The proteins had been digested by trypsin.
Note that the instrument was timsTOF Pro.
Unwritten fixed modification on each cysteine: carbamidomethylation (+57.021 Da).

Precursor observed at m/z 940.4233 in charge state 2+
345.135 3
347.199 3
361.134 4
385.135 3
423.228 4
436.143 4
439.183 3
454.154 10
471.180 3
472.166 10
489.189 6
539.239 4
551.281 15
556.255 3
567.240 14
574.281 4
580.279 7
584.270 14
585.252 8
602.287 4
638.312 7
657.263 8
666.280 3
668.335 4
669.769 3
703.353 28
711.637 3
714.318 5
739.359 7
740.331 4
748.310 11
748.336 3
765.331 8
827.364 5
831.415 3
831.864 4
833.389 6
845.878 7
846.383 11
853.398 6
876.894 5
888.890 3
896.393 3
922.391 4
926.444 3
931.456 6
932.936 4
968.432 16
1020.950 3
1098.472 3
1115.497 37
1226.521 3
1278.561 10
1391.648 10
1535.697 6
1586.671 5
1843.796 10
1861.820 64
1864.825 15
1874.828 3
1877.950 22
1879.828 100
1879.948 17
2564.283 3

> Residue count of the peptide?
It contains 16 residues.

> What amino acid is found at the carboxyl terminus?
K, that is, lysine.

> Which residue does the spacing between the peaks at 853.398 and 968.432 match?
A gap of 115.034 fits aspartate (D), residue mass 115.027.

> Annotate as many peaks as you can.
- y3+, 423.228
- y4+, 551.281
- y5+, 638.312
- y6+, 739.359
- y7+, 853.398
- y8+, 968.432
- y9+, 1115.497
- y10+, 1278.561
- y11+, 1391.648
- y13+, 1535.697
- b3+, 345.135
- b5+, 489.189
- b6+, 602.287
- b7+, 765.331
- y9-NH3+, 1098.472
- b4-NH3+, 385.135
- b5-H2O+, 471.180
- b5-NH3+, 472.166
- b6-H2O+, 584.270
- b6-NH3+, 585.252
- b7-NH3+, 748.310
- b14-H2O+, 1586.671
- a6+, 574.281
- parent+, 1879.828
- internal SEGS, 361.134

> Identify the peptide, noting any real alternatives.
QSEGSLYFDNTSQFEK
ID confidence: 99%
Probably mixed in: AM[Oxidation]VVYAQFGGSPCSGGATQTQPCVTAR (3+, m/z 939.77): b5+ 580.279, y6+ 703.353, y7+ 831.415, b8+ 926.444